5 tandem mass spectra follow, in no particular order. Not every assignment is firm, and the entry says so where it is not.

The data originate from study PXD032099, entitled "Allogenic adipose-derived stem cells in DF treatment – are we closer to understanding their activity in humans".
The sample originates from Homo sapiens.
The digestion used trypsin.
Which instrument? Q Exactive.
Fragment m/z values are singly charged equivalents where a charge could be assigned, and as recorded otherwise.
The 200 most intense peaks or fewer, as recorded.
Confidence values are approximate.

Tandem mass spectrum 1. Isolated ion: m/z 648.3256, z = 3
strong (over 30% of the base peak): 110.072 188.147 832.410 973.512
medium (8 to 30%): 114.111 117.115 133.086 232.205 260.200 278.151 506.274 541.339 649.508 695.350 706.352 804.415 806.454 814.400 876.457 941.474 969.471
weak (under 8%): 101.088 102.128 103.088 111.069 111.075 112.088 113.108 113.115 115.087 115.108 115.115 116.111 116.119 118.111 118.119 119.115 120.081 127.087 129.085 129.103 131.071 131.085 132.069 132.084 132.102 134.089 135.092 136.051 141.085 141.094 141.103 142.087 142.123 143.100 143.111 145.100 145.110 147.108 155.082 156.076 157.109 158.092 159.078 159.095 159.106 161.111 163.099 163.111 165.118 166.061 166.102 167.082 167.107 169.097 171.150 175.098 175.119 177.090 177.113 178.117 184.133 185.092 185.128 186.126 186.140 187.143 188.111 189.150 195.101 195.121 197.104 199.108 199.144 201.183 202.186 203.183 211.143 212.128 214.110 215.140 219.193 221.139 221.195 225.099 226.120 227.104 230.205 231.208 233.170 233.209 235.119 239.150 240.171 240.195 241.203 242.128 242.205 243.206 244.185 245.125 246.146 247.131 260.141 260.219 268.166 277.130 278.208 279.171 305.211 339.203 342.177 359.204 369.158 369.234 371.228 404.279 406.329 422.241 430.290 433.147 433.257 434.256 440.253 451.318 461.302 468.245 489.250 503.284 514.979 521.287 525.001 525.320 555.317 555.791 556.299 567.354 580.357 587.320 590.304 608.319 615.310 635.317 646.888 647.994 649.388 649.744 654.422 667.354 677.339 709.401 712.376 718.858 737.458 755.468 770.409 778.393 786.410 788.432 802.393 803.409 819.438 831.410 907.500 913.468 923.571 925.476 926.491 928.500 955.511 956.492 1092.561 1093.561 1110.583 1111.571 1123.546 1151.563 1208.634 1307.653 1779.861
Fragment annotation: 175.119 y1 +R; 359.204 y3 +PS; 506.274 y4 +F; 635.317 y5 +E; 706.352 y6 +A; 819.438 y7 +I; 876.457 y8 +G; 973.512 y9 +P; 555.791 y10^2 +H; 434.256 b1 +(itraq8)-E; 521.287 b2 +S; 608.319 b3 +S; 695.350 b4 +S; 832.410 b5 +H; 969.471 b6 +H; 1123.546 b8 +PG; 718.858 b11^2 +IAE; 157.109 y1-H2O; 158.092 y1-NH3; 245.125 y2-NH3; 342.177 y3-NH3; 489.250 y4-NH3; 956.492 y9-NH3; 1092.561 y10-H2O; 615.310 y11-H2O^2; 590.304 b3-H2O; 677.339 b4-H2O; 814.400 b5-H2O; 667.354 a4; 804.415 a5; 941.474 a6; 647.994 prec^3; 127.087 int PG-CO; 155.082 int PG; 167.082 int PS-H2O; 185.092 int PS; 185.128 int IA; 197.104 int SH-CO; 225.099 int SH; 235.119 int HP; 268.166 int PGI; 339.203 int PGIA; 468.245 int PGIAE; 110.072 imm. H; 112.088 imm. R-NH3; 305.211 whole tag; 113.108 reporter; 113.115 reporter; 114.111 reporter; 115.108 reporter; 115.115 reporter; 116.111 reporter; 116.119 reporter; 117.115 reporter; 118.111 reporter; 118.119 reporter; 119.115 reporter; 111.075 imm. H 13C; 1093.561 y10-H2O 13C
Proposed sequence: (itraq8)-ESSSHHPGIAEFPSR selected as M+1 (prob. 99%)

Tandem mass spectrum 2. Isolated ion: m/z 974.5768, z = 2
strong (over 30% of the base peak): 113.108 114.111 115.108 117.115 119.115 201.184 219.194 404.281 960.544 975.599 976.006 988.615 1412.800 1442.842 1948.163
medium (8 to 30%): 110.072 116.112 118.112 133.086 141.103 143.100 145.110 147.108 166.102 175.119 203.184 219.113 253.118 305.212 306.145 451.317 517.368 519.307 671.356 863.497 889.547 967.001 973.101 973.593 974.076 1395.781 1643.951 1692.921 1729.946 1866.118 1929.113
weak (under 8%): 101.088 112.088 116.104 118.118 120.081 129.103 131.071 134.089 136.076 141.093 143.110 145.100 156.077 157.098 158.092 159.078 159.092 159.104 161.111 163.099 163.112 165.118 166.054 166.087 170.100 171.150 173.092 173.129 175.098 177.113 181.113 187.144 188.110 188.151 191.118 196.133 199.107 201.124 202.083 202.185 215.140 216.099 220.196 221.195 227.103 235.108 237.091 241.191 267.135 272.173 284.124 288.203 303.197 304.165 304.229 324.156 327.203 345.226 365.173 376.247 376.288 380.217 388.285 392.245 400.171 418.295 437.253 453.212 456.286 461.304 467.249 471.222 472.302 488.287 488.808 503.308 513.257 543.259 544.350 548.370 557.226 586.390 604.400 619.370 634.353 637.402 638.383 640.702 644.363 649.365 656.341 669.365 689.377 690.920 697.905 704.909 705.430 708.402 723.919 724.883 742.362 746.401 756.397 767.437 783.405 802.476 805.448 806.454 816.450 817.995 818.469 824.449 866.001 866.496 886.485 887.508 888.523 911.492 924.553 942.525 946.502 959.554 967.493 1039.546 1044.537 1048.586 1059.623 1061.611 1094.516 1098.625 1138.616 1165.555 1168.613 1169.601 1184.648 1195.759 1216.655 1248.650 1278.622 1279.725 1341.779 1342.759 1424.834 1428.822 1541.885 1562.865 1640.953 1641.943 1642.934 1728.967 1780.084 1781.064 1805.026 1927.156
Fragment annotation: 451.317 y1 +K(itraq8); 637.402 y2 +W; 863.497 y4 +PE; 960.544 y5 +P; 1059.623 y6 +V; 216.099 b2 +SQ; 889.547 b5 +LQK(itraq8); 988.615 b6 +V; 1948.163 prec; 159.092 imm. W; 305.212 whole tag; 113.108 reporter; 114.111 reporter; 115.108 reporter; 116.104 reporter; 116.112 reporter; 117.115 reporter; 118.112 reporter; 118.118 reporter; 119.115 reporter
Proposed sequence: SQLQK(itraq8)VPPEWK(itraq8) (prob. 98%)

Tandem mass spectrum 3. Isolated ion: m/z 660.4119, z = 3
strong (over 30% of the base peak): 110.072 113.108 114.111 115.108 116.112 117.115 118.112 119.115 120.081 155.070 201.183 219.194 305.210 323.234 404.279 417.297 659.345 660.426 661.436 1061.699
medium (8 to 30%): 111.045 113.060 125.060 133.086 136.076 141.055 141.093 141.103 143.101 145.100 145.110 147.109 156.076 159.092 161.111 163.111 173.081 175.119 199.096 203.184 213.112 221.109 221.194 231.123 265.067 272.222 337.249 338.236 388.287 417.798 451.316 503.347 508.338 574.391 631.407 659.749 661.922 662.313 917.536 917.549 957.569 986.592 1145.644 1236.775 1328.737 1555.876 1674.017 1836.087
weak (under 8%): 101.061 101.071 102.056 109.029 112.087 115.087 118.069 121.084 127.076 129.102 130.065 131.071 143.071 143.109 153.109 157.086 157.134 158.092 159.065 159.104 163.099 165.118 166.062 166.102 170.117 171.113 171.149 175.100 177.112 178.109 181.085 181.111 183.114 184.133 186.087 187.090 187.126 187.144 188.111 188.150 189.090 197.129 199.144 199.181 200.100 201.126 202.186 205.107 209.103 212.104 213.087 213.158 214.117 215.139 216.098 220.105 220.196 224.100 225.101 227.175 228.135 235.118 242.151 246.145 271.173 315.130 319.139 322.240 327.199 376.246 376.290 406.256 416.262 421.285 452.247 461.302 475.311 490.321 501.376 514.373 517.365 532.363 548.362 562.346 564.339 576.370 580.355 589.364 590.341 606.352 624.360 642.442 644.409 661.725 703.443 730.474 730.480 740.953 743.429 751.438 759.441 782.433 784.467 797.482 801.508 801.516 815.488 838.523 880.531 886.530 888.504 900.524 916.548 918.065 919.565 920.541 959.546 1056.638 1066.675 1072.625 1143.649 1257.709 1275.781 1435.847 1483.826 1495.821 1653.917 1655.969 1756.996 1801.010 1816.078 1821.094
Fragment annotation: 175.119 y1 +R; 417.297 y4^2 +IK(itraq8)I; 1061.699 y6 +ID; 1275.781 y8 +VD; 574.391 b2 +(itraq8)-RL; 703.443 b3 +E; 917.536 b5 +VD; 1145.644 b7 +ID; 158.092 y1-NH3; 271.173 y2-NH3; 580.355 y7-NH3^2; 1674.017 b9-NH3; 102.056 imm. E; 112.087 imm. R-NH3; 305.210 whole tag; 113.108 reporter; 114.111 reporter; 115.108 reporter; 116.112 reporter; 117.115 reporter; 118.112 reporter; 119.115 reporter; 417.798 y4^2 13C
Proposed sequence: (itraq8)-RLEVDIDIK(itraq8)IR selected as M+1 (prob. 40%); alternatively something unlisted (prob. 60%)

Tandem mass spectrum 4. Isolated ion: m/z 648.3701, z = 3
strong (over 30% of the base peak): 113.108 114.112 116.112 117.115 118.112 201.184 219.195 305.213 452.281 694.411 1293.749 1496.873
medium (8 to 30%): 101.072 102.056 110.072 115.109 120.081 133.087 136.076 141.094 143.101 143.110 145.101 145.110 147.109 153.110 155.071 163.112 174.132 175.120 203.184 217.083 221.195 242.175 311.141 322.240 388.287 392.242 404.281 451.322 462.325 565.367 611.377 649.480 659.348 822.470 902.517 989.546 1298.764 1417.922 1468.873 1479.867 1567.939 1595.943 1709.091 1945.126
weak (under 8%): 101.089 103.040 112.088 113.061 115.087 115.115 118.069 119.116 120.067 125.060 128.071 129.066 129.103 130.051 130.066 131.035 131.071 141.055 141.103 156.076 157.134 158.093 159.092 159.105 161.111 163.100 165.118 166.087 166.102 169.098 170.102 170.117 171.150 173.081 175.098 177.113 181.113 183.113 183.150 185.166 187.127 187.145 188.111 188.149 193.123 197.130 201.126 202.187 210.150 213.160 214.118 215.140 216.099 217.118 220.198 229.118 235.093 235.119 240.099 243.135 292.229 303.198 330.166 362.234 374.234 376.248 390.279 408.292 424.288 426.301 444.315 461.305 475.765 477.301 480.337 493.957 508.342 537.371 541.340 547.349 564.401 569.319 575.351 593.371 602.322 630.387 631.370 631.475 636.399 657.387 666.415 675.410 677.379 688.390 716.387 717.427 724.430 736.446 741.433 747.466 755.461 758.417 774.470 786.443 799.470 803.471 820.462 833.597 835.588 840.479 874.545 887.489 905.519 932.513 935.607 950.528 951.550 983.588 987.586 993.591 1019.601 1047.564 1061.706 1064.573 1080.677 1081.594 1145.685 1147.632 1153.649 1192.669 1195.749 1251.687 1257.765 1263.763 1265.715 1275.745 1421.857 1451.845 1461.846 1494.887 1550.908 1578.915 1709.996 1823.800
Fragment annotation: 235.093 y2 +DT; 993.591 y6; 452.281 b1 +(itraq8)-F; 565.367 b2 +L; 694.411 b3 +E; 822.470 b4 +Q; 950.528 b5 +Q; 1064.573 b6 +N; 1496.873 b7 +K(itraq8); 1595.943 b8 +V; 102.056 y1-H2O; 217.083 y2-H2O; 330.166 y3-H2O; 932.513 b5-H2O; 1578.915 b8-NH3; 424.288 a1; 537.371 a2; 666.415 a3; 1468.873 a7; 1567.939 a8; 675.410 int QNK(itraq8); 803.471 int QQNK(itraq8); 101.072 imm. Q; 305.213 whole tag; 113.108 reporter; 114.112 reporter; 115.109 reporter; 115.115 reporter; 116.112 reporter; 117.115 reporter; 118.112 reporter; 119.116 reporter
Proposed sequence: (itraq8)-FLEQQNK(itraq8)VLDT (prob. 99%)

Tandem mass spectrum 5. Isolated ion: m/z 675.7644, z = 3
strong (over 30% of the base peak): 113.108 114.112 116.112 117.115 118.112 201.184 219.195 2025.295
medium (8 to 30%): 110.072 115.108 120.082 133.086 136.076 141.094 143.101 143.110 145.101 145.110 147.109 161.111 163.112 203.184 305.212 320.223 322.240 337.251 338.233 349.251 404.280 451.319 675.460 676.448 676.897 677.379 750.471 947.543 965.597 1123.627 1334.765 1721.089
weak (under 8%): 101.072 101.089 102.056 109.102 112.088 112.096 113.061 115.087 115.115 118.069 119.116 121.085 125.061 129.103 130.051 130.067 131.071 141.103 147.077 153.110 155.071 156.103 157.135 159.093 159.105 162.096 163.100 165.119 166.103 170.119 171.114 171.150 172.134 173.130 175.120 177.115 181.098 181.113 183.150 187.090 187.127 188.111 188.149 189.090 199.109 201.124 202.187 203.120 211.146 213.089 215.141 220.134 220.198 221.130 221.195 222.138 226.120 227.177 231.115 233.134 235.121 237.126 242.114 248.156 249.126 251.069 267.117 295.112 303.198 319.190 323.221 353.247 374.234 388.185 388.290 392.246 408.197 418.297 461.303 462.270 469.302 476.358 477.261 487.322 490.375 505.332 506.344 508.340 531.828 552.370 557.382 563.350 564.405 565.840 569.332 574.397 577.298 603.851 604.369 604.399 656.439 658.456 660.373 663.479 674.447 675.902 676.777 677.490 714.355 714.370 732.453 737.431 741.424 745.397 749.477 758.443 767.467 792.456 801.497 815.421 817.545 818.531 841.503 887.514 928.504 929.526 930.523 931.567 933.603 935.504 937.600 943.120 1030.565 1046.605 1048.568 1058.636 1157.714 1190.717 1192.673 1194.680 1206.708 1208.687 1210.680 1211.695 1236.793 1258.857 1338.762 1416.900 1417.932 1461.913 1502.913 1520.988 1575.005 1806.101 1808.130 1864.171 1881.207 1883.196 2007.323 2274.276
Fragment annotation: 451.319 y1 +K(itraq8); 564.405 y2 +L; 663.479 y3 +V; 1258.857 y5 +YK(itraq8); 1520.988 y7 +YV; 817.545 y8^2 +I; 392.246 b1 +(itraq8)-S; 505.332 b2 +I; 767.467 b4 +YV; 930.523 b5 +Y; 1461.913 b7 +K(itraq8)V; 1575.005 b8 +L; 487.322 b2-H2O; 2025.295 prec; 136.076 imm. Y; 113.108 reporter; 114.112 reporter; 115.108 reporter; 115.115 reporter; 116.112 reporter; 117.115 reporter; 118.112 reporter; 119.116 reporter
Proposed sequence: (itraq8)-SIYVYK(itraq8)VLK(itraq8) (prob. 85%); alternatively something unlisted (prob. 15%)